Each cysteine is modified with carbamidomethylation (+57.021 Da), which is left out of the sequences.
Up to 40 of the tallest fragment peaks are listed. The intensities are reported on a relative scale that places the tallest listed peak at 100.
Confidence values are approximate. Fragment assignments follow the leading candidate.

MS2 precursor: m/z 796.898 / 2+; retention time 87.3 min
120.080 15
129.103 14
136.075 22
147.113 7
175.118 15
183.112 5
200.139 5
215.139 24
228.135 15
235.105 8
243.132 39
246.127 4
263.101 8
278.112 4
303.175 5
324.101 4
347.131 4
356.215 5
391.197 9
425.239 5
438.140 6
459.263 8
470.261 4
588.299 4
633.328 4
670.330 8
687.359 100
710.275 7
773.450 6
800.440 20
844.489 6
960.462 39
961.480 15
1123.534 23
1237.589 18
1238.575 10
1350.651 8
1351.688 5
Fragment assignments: 175.118 is y1, 303.175 is y2, 459.263 is y4, 687.359 is y6, 800.440 is y7, 960.462 is y8, 1123.534 is y9, 1237.589 is y10, 1350.651 is y11, 243.132 is b2, 356.215 is b3, 470.261 is b4, 633.328 is b5, 670.330 is y6-NH3, 215.139 is a2, 278.112 is internal NY, 324.101 is internal YC, 391.197 is internal LNY, 438.140 is internal NYC, 136.075 is imm. Y
Interpretation: LELNYCIPMGVQR (confidence 0.99)
Calculated monoisotopic mass: 1591.7851 Da | Backbone bonds with an ion: 9 of 12 | Protein match: Sorting and assembly machinery component 50 homolog (Samm50, Q6AXV4) | Organism: Rattus norvegicus | Neutral mass: 1591.781 Da | Order not fixed by the main ion series: L1-E2, P8-M9, G10-V11

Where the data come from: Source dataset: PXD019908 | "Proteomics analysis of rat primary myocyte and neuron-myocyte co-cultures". The sample originates from Rattus norvegicus. Digestion: trypsin. Run on Q Exactive.